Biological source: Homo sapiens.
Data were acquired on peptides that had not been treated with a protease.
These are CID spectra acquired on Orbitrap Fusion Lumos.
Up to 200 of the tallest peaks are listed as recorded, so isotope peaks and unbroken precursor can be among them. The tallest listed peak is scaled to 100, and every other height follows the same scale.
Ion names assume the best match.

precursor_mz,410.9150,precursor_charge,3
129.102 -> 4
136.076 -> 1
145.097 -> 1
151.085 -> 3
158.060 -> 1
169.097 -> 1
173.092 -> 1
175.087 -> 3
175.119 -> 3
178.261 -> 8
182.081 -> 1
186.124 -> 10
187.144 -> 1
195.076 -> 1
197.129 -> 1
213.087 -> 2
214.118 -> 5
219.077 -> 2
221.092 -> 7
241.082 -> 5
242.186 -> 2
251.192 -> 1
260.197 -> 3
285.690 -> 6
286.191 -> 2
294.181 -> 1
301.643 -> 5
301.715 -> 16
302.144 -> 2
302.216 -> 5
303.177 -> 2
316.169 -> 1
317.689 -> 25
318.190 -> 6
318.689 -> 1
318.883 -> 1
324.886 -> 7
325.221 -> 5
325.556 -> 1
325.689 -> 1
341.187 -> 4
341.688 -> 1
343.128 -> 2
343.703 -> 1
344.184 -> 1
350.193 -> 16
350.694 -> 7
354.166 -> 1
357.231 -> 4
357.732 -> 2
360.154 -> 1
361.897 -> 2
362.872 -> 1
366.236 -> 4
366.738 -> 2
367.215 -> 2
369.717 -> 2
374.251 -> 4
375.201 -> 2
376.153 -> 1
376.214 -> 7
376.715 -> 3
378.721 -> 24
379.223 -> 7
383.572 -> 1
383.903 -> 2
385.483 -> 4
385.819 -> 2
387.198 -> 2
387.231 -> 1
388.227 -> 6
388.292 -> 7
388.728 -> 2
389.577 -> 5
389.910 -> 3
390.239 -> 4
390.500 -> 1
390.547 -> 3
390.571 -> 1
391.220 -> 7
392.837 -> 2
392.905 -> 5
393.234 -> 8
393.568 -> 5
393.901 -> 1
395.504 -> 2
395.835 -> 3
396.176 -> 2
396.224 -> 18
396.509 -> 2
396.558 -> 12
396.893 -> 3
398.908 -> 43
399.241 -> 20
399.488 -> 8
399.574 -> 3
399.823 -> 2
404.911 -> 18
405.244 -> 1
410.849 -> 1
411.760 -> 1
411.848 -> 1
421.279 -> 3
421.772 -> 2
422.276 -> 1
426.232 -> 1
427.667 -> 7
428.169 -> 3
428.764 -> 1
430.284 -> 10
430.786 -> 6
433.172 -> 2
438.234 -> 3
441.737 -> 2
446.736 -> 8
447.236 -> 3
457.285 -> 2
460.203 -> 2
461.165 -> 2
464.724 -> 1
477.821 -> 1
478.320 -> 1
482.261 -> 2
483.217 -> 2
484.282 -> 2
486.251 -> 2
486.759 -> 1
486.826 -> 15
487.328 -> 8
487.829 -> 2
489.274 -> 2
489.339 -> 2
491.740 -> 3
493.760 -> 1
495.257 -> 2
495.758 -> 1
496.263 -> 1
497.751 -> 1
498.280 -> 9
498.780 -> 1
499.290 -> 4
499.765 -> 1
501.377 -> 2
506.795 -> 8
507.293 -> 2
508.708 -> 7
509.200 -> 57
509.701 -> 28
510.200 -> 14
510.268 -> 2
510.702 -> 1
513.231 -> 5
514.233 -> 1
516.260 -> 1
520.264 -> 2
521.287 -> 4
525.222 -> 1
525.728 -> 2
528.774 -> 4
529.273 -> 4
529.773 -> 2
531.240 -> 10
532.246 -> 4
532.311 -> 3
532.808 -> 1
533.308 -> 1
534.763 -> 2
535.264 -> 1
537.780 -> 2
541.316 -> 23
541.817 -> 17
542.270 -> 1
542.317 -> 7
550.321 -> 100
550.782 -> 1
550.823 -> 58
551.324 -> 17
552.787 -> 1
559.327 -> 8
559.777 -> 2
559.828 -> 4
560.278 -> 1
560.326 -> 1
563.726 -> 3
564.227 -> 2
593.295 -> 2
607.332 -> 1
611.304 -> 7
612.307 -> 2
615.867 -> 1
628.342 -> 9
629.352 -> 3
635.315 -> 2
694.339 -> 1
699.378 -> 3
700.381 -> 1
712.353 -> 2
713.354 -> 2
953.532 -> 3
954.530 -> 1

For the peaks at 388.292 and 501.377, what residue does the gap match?
The gap equals 113.085 and corresponds to leucine or isoleucine (L/I), which has a residue mass of 113.084.

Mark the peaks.
mz,ion
260.197,y2 +KL
388.292,y3 +K
501.377,y4 +I
251.192,y4^2
301.715,y5^2 +T
366.236,y6^2 +E
430.284,y7^2 +K
486.826,y8^2 +L
324.886,y8^3
550.321,b9^2
242.186,y2-H2O
357.231,y6-H2O^2
421.279,y7-H2O^2
421.772,y7-NH3^2
477.821,y8-H2O^2
241.082,b2-H2O
354.166,b3-H2O
482.261,b4-H2O
611.304,b5-H2O
712.353,b6-H2O
953.532,b8-H2O
541.316,b9-H2O^2
344.184,a3
404.911,prec-H2O^3
615.867,prec^2
302.216,y5^2 isotope
325.221,y8^3 isotope
325.556,y8^3 2nd isotope
357.732,y6-H2O^2 isotope
366.738,y6^2 isotope
405.244,prec-H2O^3 isotope
422.276,y7-NH3^2 isotope
430.786,y7^2 isotope
487.328,y8^2 isotope
487.829,y8^2 2nd isotope
541.817,b9-H2O^2 isotope
542.317,b9-H2O^2 2nd isotope
550.823,b9^2 isotope
551.324,b9^2 2nd isotope
612.307,b5-H2O isotope
713.354,b6-H2O isotope
954.530,b8-H2O isotope

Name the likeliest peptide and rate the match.
EELKETIKKL [confident]